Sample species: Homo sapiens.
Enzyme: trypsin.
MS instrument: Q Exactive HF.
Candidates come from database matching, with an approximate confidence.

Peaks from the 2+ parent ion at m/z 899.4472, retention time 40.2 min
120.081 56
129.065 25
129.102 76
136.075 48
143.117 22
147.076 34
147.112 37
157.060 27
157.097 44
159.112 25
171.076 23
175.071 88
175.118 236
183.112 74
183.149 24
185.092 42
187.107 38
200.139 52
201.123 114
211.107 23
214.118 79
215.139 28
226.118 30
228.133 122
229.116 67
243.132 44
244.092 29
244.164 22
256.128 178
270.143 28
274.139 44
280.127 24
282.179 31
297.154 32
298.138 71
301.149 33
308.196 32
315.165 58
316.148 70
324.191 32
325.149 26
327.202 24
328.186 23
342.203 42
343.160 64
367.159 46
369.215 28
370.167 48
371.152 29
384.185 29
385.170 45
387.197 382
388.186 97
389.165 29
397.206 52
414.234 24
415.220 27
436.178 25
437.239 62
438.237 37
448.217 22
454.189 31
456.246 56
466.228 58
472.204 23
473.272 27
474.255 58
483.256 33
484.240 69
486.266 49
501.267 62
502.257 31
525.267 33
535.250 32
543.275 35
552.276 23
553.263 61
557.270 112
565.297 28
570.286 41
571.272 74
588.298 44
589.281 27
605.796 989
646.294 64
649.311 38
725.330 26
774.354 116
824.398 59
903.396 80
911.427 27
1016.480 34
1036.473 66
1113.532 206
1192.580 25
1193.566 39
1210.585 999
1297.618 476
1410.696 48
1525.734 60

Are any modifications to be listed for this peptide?
Yes, carbamidomethylation on C12.

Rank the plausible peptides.
  SSVNLSPPLEQC[+57.0215]VPDR | 99%

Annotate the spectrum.
1210.585: y10 | 605.796: y10^2+ | 1297.618: y11 | 387.197: y3 | 175.118: y1 | 1113.532: y9 | 256.128: b3-H2O | 228.133: internal NL | 774.354: y6 | 201.123: internal LS | 557.270: y9^2+ | 388.186: b4 | 175.071: b2 | 903.396: y7 | 214.118: internal VN | 183.112: internal LS-H2O | 571.272: b6-NH3 | 484.240: b5-NH3 | 646.294: y5 | 501.267: b5 | 437.239: internal PPLE | 315.165: internal NLS | 200.139: internal NL-CO | 486.266: y4 | 1410.696: y12 | 370.167: b4-H2O | 157.097: internal SP-CO | 588.298: b6 | 243.132: internal LE | 274.139: b3 | 185.092: internal SP | 570.286: b6-H2O | 1193.566: y10-NH3 | 649.311: y11^2+ | 187.107: internal SV | 1016.480: y8 | 147.076: a2 | 483.256: b5-H2O | 301.149: internal SVN | 308.196: internal PPL | 297.154: internal NLS-H2O | 371.152: b4-NH3 | 565.297: internal PPLEQ | 215.139: internal LE-CO | 473.272: a5 | 157.060: b2-H2O | 725.330: internal PPLEQC[+57.0215] | 159.112: internal SV-CO | 1192.580: y10-H2O | 327.202: internal VNL | 414.234: internal SVNL